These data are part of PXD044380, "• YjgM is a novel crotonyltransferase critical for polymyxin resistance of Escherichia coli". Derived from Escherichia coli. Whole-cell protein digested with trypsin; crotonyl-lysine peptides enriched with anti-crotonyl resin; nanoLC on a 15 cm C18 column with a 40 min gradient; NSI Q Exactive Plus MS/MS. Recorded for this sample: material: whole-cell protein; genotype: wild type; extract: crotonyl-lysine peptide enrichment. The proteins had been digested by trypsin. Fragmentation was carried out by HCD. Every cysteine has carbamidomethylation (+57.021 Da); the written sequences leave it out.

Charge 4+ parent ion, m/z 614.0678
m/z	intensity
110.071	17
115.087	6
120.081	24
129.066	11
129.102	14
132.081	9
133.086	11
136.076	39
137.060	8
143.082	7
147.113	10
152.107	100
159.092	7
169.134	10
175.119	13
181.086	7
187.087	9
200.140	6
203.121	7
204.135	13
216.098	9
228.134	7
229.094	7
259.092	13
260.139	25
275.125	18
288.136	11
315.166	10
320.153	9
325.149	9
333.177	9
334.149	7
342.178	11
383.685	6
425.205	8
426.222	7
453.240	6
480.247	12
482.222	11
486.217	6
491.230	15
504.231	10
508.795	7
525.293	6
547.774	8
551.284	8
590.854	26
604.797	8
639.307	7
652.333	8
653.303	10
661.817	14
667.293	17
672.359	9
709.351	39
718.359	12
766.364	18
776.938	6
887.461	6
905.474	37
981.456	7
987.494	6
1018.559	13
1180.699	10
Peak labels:
147.113	y1
204.135	y2
333.177	y3
480.247	y4
551.284	y5
652.333	y6
709.351	y7
905.474	y8
453.240	y8^2
1018.559	y9
275.125	b2
504.231	b4
667.293	b5
334.149	b5^2
766.364	b6
383.685	b6^2
981.456	b8
491.230	b8^2
547.774	b9^2
604.797	b10^2
661.817	b11^2
718.359	b12^2
129.102	y1-H2O
315.166	y3-H2O
887.461	y8-H2O
486.217	b4-H2O
325.149	b5-H2O^2
425.205	b7-H2O^2
482.222	b8-H2O^2
653.303	b11-NH3^2
200.140	NL-CO internal
216.098	TN internal
228.134	NL internal
229.094	NN internal
342.178	NLN internal
110.071	imm H
120.081	imm F
136.076	imm Y
First choice: HHQTYVTNLNNLIK[Crotonyl]GTAFEGK (0.99)
Error: -3.2 ppm; Matched intensity: 58%; Cleavages seen: 17 of 20; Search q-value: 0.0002; Protein match: Superoxide dismutase [Fe] (sodB, P0AGD5); Protein positions: 31-51; Neutral mass: 2452.242 Da; Order taken from the database: Q3-T4, T7-N8